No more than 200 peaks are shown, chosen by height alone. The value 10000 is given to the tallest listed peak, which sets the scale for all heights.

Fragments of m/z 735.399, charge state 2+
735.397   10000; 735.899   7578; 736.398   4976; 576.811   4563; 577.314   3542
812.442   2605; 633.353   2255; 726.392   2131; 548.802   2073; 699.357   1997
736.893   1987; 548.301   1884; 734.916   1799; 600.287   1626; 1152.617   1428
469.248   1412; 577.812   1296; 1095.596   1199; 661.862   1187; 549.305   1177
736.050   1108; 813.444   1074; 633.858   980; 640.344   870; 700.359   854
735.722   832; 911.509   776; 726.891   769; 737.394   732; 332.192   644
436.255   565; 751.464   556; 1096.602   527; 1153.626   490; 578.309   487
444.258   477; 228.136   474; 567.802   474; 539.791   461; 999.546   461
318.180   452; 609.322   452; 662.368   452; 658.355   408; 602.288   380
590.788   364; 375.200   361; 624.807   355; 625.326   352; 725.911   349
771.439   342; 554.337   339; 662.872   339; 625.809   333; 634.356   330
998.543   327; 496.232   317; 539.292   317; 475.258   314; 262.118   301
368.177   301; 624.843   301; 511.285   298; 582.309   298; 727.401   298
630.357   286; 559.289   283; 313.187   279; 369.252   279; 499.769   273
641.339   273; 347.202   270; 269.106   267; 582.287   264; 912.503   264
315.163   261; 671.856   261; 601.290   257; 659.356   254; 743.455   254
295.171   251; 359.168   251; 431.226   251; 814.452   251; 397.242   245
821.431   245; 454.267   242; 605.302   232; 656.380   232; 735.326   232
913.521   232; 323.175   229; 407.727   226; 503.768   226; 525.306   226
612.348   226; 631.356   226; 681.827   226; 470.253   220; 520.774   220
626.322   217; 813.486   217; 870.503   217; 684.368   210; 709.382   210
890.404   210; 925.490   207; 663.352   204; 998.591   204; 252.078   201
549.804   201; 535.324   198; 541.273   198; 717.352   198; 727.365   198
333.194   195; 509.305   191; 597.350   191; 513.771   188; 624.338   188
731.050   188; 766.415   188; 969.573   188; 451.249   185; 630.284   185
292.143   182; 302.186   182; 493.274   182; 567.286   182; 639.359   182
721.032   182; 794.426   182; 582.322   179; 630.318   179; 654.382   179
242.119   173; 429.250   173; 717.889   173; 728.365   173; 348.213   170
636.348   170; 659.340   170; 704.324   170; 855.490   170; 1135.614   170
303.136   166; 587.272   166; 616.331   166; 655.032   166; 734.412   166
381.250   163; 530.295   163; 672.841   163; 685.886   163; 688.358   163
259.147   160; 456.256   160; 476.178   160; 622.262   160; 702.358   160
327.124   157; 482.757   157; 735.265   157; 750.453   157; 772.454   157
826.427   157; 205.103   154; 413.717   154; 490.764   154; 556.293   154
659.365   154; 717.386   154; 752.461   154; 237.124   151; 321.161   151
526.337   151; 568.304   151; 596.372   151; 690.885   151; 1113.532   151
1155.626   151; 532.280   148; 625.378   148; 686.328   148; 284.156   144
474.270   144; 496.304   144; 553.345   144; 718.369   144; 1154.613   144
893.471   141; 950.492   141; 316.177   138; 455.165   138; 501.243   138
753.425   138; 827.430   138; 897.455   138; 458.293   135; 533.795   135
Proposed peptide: FGIGPSVLVMHQGK
Chance of being right: 0.99
Mods: none; Formula: C67H108N18O17S; Explained intensity: 69%; Cleavages seen: 11 of 13; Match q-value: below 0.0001; Measured neutral mass: 1468.783 Da; Residues whose order the peaks leave open: Q12-K14
Peak identities:
prec++: 735.397
prec++ isotope: 735.899
prec++ 2nd isotope: 736.398
y11++: 576.811
y11++ isotope: 577.314
y7: 812.442
y12++: 633.353
prec-H2O++: 726.392
y10++ isotope: 548.802
y6: 699.357
prec++ 3rd isotope: 736.893
y10++: 548.301
y5: 600.287
y11: 1152.617
y4: 469.248
y11++ 2nd isotope: 577.812
y10: 1095.596
y13++: 661.862
y10++ 2nd isotope: 549.305
y7 isotope: 813.444
y12++ isotope: 633.858
b7-H2O: 640.344
y6 isotope: 700.359
y8: 911.509
prec-H2O++ isotope: 726.891
y3: 332.192
y10 isotope: 1096.602
y11 isotope: 1153.626
y11++ 3rd isotope: 578.309
y11-H2O++: 567.802
y10-NH3++: 539.791
b3: 318.180
y13++ isotope: 662.368
b7: 658.355
b4: 375.200
b12-NH3++: 625.326
b8: 771.439
y13++ 2nd isotope: 662.872
y12++ 2nd isotope: 634.356
y9: 998.543
int. VMHQ: 496.232
y10-H2O++: 539.292
y12-NH3++: 624.843
a7: 630.357
b6: 559.289
y9++: 499.769
int. MH: 269.106
y3-NH3: 315.163
y5 isotope: 601.290
b7 isotope: 659.356
y7 2nd isotope: 814.452
int. PSVL: 397.242
a7 isotope: 631.356
y4 isotope: 470.253
b9: 870.503
y10++ 3rd isotope: 549.804
b6-H2O: 541.273
y3 isotope: 333.194
y8++: 456.256
y9-H2O++: 490.764
y11-H2O++ isotope: 568.304
b8-H2O: 753.425

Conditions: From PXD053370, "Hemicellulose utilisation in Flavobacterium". Sample source (organism): Flavobacterium sp. F52. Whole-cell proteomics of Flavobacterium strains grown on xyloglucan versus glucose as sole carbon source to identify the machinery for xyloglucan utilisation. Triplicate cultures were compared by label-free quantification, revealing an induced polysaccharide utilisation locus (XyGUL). Experimental condition: material: whole cells; medium: minimal A medium with glucose. Proteolytic enzyme: trypsin. The instrument was Orbitrap Fusion.